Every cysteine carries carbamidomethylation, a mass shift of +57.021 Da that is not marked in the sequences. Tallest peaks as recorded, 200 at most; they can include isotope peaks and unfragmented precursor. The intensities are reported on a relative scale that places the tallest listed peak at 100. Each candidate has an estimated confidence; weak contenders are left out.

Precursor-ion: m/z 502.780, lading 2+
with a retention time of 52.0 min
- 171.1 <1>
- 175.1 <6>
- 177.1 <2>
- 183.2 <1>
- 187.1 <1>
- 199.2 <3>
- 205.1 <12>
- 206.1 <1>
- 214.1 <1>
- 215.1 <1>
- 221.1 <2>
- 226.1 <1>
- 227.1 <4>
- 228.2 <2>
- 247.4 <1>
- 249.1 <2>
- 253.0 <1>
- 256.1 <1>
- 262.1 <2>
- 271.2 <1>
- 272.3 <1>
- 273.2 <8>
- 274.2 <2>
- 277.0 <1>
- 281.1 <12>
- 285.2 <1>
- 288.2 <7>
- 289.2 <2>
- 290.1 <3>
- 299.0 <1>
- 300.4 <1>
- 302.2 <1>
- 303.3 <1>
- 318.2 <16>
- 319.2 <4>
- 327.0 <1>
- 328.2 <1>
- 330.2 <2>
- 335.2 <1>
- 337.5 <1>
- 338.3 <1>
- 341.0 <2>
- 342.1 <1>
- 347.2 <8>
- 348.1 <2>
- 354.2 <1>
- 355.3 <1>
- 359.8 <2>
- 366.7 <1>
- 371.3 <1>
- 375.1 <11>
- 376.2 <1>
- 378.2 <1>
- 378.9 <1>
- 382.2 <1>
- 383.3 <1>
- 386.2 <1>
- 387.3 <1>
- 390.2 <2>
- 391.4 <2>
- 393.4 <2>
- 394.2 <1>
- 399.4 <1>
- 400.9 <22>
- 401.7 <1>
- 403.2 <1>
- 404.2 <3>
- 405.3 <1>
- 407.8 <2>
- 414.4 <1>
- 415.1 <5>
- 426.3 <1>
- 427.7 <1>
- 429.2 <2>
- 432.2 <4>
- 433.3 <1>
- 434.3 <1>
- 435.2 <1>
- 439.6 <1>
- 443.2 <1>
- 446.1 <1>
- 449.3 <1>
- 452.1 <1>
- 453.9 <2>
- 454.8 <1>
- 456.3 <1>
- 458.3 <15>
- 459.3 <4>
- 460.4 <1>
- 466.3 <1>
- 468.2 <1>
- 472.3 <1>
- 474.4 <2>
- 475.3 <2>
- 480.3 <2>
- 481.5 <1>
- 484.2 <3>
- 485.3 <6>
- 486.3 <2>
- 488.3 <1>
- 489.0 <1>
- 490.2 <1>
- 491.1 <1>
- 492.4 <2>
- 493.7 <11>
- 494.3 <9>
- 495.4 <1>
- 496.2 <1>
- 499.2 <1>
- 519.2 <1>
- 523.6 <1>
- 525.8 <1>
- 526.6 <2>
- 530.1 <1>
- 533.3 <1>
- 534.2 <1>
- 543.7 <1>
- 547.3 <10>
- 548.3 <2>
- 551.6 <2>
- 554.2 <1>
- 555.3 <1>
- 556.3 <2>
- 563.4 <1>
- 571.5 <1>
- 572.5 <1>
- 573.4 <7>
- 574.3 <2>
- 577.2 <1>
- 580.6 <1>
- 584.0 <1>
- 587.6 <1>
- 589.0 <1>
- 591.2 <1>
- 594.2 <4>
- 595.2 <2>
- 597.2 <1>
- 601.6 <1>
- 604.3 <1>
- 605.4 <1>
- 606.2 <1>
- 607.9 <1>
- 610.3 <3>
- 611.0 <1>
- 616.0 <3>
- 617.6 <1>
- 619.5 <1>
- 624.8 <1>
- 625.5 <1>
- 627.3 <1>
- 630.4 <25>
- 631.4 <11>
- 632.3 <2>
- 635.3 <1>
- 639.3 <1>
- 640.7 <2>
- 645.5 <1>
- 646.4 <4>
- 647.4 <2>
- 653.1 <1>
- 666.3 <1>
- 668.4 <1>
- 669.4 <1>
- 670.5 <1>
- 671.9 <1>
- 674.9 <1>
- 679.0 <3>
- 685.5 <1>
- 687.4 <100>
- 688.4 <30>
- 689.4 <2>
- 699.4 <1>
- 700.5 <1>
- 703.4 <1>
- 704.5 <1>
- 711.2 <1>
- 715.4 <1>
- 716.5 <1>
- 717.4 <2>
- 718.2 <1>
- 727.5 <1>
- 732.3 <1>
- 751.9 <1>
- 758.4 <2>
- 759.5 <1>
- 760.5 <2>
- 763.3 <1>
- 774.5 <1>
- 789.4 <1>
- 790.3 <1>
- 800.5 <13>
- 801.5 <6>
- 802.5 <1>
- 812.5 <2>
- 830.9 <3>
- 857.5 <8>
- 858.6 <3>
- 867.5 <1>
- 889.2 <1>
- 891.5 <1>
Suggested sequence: FGIGGDGLLR
Certainty: secure
Formula: C45H73N13O13; Bond coverage: 8 of 9; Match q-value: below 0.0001; From protein: Diaminopimelate epimerase (dapF, U1GNN1); Residues: 41-50; Taxon: Cutibacterium granulosum; Precursor neutral mass: 1003.545 Da; Order not fixed by the main ion series: G7-L8
Ions assigned: 687.4 is y7 | 688.4 is y7+i | 630.4 is y6 | 400.9 is y8^2 | 318.2 is b3 | 458.3 is y4 | 800.5 is y8 | 205.1 is b2 | 631.4 is y6+i | 375.1 is b4 | 493.7 is precursor-18^2 | 547.3 is b6 | 347.2 is a4 | 857.5 is y9 | 288.2 is y2 | 573.4 is y5 | 175.1 is y1 | 801.5 is y8+i | 459.3 is y4+i | 432.2 is b5 | 404.2 is a5 | 858.6 is y9+i | 548.3 is b6+i | 812.5 is b9-18 | 574.3 is y5+i | 376.2 is b4+i | 433.3 is b5+i

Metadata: The sample is from Cutibacterium granulosum DSM 20700. The protease here was trypsin. Spectra were recorded on Orbitrap Fusion Lumos using CID fragmentation. Fragment m/z values are accurate only to about 0.5.